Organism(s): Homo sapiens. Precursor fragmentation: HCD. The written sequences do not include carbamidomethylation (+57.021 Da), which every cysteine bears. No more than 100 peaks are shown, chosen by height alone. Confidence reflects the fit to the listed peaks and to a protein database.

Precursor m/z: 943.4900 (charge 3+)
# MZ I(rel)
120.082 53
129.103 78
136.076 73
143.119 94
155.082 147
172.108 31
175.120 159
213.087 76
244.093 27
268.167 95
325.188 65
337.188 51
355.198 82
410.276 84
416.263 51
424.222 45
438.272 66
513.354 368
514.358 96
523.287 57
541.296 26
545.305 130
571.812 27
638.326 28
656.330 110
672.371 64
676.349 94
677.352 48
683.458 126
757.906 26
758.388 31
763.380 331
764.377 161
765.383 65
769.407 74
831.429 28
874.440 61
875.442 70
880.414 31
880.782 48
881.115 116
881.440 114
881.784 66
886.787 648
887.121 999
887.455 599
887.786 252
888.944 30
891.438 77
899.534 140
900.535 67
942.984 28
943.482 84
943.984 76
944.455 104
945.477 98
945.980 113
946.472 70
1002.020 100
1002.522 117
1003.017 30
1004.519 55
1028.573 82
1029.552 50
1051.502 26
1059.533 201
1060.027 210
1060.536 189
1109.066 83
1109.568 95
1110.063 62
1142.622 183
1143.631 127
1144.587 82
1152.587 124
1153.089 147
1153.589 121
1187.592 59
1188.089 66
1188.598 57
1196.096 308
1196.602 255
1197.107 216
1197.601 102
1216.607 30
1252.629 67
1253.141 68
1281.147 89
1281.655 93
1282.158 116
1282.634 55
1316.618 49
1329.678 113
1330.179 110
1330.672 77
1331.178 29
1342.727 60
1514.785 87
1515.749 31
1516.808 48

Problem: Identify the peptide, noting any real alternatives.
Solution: GLPGLSSVDINNFGDSINESEGIPLKR - 99%

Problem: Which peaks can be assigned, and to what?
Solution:
  120.08 immonium F
  143.12 a2
  155.08 internal PG
  175.12 y1
  244.09 internal NE
  268.17 b3
  325.19 b4
  355.20 internal PGLS
  410.28 a5
  438.27 b5
  513.35 y4
  514.36 y4+i
  541.30 internal PGLSSV
  571.81 y10(2+)
  683.46 y6
  757.91 y14(2+)
  831.43 y15(2+)
  886.79 y25(3+)
  887.12 y25(3+)+i
  887.46 y25(3+)+2i
  887.79 y25(3+)+3i
  899.53 y8
  900.54 y8+i
  943.48 p(3+)
  945.48 y17(2+)
  945.98 y17(2+)+i
  1002.02 y18(2+)
  1002.52 y18(2+)+i
  1003.02 y18(2+)+2i
  1028.57 y9
  1059.53 y19(2+)
  1060.03 y19(2+)+i
  1060.54 y19(2+)+2i
  1109.07 y20(2+)
  1109.57 y20(2+)+i
  1110.06 y20(2+)+2i
  1142.62 y10
  1143.63 y10+i
  1152.59 y21(2+)
  1153.09 y21(2+)+i
  1153.59 y21(2+)+2i
  1187.59 y22-17(2+)
  1188.09 y22-17(2+)+i
  1188.60 y22-17(2+)+2i
  1196.10 y22(2+)
  1196.60 y22(2+)+i
  1197.11 y22(2+)+2i
  1197.60 y22(2+)+3i
  1252.63 y23(2+)
  1253.14 y23(2+)+i
  1281.15 y24(2+)
  1281.66 y24(2+)+i
  1282.16 y24(2+)+2i
  1329.68 y25(2+)
  1330.18 y25(2+)+i
  1330.67 y25(2+)+2i
  1331.18 y25(2+)+3i
  1342.73 y12
  1514.79 y14